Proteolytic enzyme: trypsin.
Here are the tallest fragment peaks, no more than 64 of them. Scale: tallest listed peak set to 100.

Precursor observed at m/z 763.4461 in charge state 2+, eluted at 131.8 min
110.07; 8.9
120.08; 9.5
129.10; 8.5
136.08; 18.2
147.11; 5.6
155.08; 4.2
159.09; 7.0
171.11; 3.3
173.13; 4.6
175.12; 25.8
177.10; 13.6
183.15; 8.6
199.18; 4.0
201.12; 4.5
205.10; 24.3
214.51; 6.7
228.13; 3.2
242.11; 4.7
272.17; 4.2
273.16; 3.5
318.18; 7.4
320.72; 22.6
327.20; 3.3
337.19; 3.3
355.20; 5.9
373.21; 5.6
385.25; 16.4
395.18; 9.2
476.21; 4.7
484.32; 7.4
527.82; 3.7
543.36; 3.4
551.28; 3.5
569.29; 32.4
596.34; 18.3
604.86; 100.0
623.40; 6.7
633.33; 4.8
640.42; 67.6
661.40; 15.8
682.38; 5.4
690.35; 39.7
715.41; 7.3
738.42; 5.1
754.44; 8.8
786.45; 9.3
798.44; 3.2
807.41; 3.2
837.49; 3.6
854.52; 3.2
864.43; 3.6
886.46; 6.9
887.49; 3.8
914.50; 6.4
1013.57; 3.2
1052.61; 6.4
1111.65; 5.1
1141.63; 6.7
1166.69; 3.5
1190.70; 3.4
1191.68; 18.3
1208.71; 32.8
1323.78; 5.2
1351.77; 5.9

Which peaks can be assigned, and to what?
175.12 (y1); 385.25 (y3); 640.42 (y5); 854.52 (y7); 527.82 (y9^2); 1111.65 (y10); 1208.71 (y11); 604.86 (y11^2); 661.40 (y12^2); 205.10 (b2); 318.18 (b3); 886.46 (b9); 1141.63 (b11); 1351.77 (b13); 623.40 (y5-NH3); 738.42 (y6-NH3); 837.49 (y7-NH3); 1190.70 (y11-H2O); 1191.68 (y11-NH3); 596.34 (y11-NH3^2); 177.10 (a2); 1323.78 (a13); 754.44 (precursor-H2O^2); 155.08 (int PG); 173.13 (int SL-CO); 201.12 (int SL); 242.11 (int PGS); 355.20 (int LPGS); 569.29 (int PGSLVD); 120.08 (imm. F)

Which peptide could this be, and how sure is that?
#1 GFLPGSLVDVRPIR: firm

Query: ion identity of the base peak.
The ion at m/z 604.86 is y11^2, corresponding to the last 11 residues (PGSLVDVRPIR), charge 2+.

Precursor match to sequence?
theoretical_mz=763.4461; error=0.0 ppm.